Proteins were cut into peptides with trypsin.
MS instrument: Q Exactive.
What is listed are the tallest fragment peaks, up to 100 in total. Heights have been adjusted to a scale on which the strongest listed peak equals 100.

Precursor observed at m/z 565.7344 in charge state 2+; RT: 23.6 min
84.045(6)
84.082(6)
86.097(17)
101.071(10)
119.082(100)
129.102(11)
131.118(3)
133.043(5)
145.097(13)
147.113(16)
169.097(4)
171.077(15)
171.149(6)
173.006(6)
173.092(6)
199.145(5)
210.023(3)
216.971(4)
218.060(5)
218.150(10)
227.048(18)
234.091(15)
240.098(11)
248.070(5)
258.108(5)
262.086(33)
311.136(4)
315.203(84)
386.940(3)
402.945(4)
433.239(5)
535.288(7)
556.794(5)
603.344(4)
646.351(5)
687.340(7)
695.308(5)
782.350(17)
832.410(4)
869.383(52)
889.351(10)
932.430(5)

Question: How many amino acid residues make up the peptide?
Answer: 10 residues in total.

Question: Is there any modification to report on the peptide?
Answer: Yes (carbamidomethylation on C2 and carbamidomethylation on C5).

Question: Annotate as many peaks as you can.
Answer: 147.11 -> y(1) +K, 218.15 -> y(2) +A, 315.20 -> y(3) +P, 535.29 -> y(5) +GY, 782.35 -> y(7) +SC(+57.02), 869.38 -> y(8) +S, 262.09 -> b(2) +TC(+57.02), 129.10 -> y(1)-H2O, 234.09 -> a(2), 169.10 -> PA internal, 218.06 -> C(+57.02)G internal, 248.07 -> C(+57.02)S internal, 84.08 -> Imm-K-NH3, 133.04 -> Imm-C(cam)

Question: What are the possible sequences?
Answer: TC(+57.02)SSC(+57.02)GYPAK
Probability: 99%

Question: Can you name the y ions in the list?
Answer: y1, y2, y3, y5, y7 and y8.

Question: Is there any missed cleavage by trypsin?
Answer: Zero.

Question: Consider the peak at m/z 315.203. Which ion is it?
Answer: m/z 315.203 is due to y(3), that is, the last 3 residues (PAK), charge 1+.

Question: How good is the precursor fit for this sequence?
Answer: The computed m/z is 565.7339; the error is therefore +0.9 ppm.